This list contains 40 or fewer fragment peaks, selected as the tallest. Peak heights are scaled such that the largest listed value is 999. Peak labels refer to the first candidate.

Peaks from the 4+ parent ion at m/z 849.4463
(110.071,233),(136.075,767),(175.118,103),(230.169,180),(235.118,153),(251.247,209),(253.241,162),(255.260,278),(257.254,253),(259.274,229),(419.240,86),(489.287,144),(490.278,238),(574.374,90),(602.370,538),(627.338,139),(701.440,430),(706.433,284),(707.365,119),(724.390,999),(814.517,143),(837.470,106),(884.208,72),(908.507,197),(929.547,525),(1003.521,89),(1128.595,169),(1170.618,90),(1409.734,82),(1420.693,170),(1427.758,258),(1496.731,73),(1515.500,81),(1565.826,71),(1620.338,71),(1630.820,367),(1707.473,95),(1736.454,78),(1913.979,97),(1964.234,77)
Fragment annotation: y1 at 175.12; y3 at 419.24; y4 at 490.28; y5 at 627.34; y6 at 724.39; y7 at 837.47; y8 at 908.51; y10 at 1128.60; y12 at 1420.69; y14 at 1630.82; b3 at 489.29; b4 at 602.37; b5 at 701.44; b6 at 814.52; b7 at 929.55; b10 at 1170.62; b13 at 1427.76; y6-NH3 at 707.37; b13-H2O at 1409.73; a4 at 574.37; int PH at 235.12; Imm-H at 110.07; Imm-Y at 136.08; whole tag at 230.17
Best candidate: [+229.1629]-TTGIVLDS[-18.0106]GDGVTHTVPIYEGYALPHAIMR, 0.65 or [+229.1629]-TTGIVLDSGDGVT[-18.0106]HTVPIYEGYALPHAIMR, 0.10 or [+229.1629]-TTGIVLDSGD[-18.0106]GVTHTVPIYEGYALPHAIMR, 0.10
These differ only in where the modification sits.
Protein match: Actin beta/gamma 1 (MGAL_10B046707, A0A8B6GY64)
Residues: 149-178
Species: Mytilus galloprovincialis

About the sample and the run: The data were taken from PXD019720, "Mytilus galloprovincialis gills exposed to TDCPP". Sample origin: Mytilus galloprovincialis. Experimental condition: run type: fraction series; material: gills; mixed conditions: control, solvent control (acetone) and TDCPP 10 µg/L at 7 and 28 days; extract: high pH reversed-phase peptide fraction; fraction: fraction 6. The digesting enzyme was trypsin. Run on LTQ Orbitrap Elite.